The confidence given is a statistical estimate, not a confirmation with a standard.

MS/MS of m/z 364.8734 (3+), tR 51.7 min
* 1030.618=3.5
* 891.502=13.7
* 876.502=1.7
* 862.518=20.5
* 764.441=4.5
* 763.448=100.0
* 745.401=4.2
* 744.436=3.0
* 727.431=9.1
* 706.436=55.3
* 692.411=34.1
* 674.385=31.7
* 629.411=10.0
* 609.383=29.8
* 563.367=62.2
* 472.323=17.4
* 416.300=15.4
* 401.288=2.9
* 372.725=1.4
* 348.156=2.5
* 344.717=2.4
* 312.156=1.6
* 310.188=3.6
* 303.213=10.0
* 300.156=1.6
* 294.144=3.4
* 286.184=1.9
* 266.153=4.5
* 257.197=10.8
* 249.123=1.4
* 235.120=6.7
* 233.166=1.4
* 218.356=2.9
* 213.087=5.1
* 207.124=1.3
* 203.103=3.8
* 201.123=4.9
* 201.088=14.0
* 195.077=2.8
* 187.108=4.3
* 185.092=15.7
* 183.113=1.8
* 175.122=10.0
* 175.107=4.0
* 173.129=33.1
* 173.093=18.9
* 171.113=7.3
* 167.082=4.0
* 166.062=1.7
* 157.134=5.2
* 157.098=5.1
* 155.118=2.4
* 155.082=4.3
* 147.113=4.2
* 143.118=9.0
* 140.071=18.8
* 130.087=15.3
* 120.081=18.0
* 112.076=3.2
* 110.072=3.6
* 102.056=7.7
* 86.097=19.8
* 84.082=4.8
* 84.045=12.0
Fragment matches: {"175.12": "y1", "303.21": "y2", "416.30": "y3", "563.37": "y4", "692.41": "y5", "763.45": "y6", "862.52": "y7", "213.09": "b2-H2O", "312.16": "b3-H2O", "102.06": "a1", "203.10": "a2", "143.12": "internal-VA-CO", "171.11": "internal-VA", "173.09": "internal-AE-CO", "173.13": "internal-TV-CO", "183.11": "internal-TV-H2O", "201.09": "internal-AE", "201.12": "internal-TV", "300.16": "internal-VAE", "348.16": "internal-AEF", "84.05": "imm. E-H2O", "84.08": "imm. K-NH3", "86.10": "imm. L/I", "120.08": "imm. F"}
Best match: ETVAEFIKR
ID confidence: almost certain
PTMs: none
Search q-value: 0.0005
Protein: Centromere protein N (CENPN, Q96H22)
Species: Homo sapiens
Measured neutral mass: 1091.598 Da
Order not shown by the fragments: E1-T2

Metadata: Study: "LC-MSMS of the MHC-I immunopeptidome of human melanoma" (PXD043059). Origin (species): Homo sapiens. The sample: extract: MHC class I immunoprecipitated peptides. The samples were not digested with a protease. Measurements were performed with orbitrap as the instrument.